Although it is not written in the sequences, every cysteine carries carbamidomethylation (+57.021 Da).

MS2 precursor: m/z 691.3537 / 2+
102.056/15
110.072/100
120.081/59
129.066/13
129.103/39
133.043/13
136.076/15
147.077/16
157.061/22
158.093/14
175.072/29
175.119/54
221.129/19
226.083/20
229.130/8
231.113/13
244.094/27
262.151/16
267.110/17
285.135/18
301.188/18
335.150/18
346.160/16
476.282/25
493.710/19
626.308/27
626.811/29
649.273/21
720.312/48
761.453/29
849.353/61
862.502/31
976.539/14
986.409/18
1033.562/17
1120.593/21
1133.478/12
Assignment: SSSSGNTATLTISR
Match probability: 0.99
Competing matches: none found
Formula: C54H96N18O24; Monoisotopic mass: 1380.6845 Da; Share of listed intensity explained: 33%; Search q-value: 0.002; From protein: Ig-like domain-containing protein (A0A3Q2I2H1); Residues: 63-76; Taxon: Equus caballus; Precursor neutral mass: 1380.693 Da; Specificity: one end was not made by the enzyme; Order not shown by the fragments: A8-L10, T11-I12
Fragment annotation: 175.119 (y1), 262.151 (y2), 476.282 (y4), 761.453 (y7), 862.502 (y8), 976.539 (y9), 1033.562 (y10), 1120.593 (y11), 175.072 (b2), 158.093 (y1-NH3), 157.061 (b2-H2O), 244.094 (b3-H2O), 147.077 (a2)

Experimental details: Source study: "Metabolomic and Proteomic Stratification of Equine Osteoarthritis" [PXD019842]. Species sampled: Equus caballus. Conditions of this sample: material: synovial fluid; extract: native (no depletion). Digest: trypsin. Instrument used: Q Exactive.